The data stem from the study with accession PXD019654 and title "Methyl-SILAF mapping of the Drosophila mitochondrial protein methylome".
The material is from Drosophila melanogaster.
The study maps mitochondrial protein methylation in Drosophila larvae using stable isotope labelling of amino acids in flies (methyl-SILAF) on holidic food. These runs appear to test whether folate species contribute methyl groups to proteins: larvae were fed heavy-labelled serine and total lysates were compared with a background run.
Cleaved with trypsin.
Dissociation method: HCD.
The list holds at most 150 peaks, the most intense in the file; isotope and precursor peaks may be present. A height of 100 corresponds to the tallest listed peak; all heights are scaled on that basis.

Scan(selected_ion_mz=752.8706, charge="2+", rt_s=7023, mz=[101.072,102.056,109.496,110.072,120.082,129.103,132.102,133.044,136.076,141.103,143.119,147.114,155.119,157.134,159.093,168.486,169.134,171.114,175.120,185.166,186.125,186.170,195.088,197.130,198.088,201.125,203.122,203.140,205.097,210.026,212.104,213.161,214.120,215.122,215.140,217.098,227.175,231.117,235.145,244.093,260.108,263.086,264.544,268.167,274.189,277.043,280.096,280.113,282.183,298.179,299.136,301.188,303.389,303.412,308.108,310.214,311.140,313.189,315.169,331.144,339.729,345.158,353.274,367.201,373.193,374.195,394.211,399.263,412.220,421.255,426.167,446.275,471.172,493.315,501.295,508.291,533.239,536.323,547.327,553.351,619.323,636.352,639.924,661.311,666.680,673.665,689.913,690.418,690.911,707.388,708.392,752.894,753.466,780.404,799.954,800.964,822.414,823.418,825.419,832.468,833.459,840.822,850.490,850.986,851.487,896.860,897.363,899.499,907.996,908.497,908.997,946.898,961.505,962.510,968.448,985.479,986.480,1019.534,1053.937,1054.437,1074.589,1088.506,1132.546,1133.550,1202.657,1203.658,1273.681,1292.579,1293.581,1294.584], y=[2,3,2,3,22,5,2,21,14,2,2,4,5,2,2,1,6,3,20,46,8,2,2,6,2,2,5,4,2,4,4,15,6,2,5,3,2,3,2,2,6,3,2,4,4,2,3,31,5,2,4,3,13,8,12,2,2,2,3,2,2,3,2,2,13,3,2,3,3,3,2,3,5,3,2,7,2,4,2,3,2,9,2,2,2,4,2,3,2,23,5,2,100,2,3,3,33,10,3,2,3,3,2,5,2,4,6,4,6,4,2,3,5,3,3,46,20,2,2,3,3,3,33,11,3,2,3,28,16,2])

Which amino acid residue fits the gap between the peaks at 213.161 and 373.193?
The peaks are 160.032 apart, matching cysteine (C) with carbamidomethylation with residue mass 160.031.

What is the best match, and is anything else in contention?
{"LVC(+57.02)FYDAQSFVR": "very high"}

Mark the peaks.
101.072: imm(Q)
120.082: imm(F)
133.044: imm(C(cam))
136.076: imm(Y)
175.120: y1
185.166: a2
186.170: a2 isotope
213.161: b2
260.108: internal-VC(+57.02)
274.189: y2
280.113: internal-C(+57.02)F-28
308.108: internal-C(+57.02)F
311.140: internal-FY
373.193: b3
374.195: b3 isotope
421.255: y3
426.167: internal-FYD
471.172: internal-C(+57.02)FY
508.291: y4
619.323: y5-17
636.352: y5
707.388: y6
708.392: y6 isotope
822.414: y7
823.418: y7 isotope
968.448: y8-17
985.479: y8
986.480: y8 isotope
1132.546: y9
1133.550: y9 isotope
1292.579: y10
1293.581: y10 isotope
1294.584: y10 2nd isotope

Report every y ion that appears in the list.
y1, y2, y3, y4, y5, y6, y7, y8, y9 and y10.